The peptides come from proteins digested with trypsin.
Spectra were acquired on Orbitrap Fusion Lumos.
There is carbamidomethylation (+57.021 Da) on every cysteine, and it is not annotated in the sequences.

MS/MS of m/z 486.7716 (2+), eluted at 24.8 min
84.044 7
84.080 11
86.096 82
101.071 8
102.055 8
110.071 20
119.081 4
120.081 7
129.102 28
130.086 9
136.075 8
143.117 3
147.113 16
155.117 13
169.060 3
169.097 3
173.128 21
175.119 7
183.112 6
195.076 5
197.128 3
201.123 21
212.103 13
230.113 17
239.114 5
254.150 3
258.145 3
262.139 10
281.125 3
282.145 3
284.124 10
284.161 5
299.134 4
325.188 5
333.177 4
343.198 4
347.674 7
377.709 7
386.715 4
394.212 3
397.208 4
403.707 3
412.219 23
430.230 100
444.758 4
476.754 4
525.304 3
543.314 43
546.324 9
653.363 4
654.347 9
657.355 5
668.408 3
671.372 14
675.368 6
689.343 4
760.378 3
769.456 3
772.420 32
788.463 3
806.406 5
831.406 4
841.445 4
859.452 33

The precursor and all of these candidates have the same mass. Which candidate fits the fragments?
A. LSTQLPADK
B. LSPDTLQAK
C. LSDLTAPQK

A (LSTQLPADK). Per candidate, the matched b and y ions number 10 for A, 7 for B and 6 for C.

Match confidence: 0.99
Interpreted peaks: y1 147.113, y2 262.139, y3 333.177, y6 671.372, y7 772.420, y7^2 386.715, y8 859.452, b2 201.123, b4 430.230, b5 543.314, y1-18 129.102, y1-17 130.086, y6-18 653.363, y6-17 654.347, y7-18^2 377.709, y8-18 841.445, b2-18 183.112, b3-18 284.161, b4-18 412.219, b5-18 525.304, a2 173.128, int PA 169.097, int TQ-18 212.103, int TQ 230.113, int PAD 284.124, int TQL-18 325.188, int TQL 343.198, int LPAD 397.208, immonium Q-17 84.044, immonium K-17 84.080, immonium L/I 86.096, immonium Q 101.071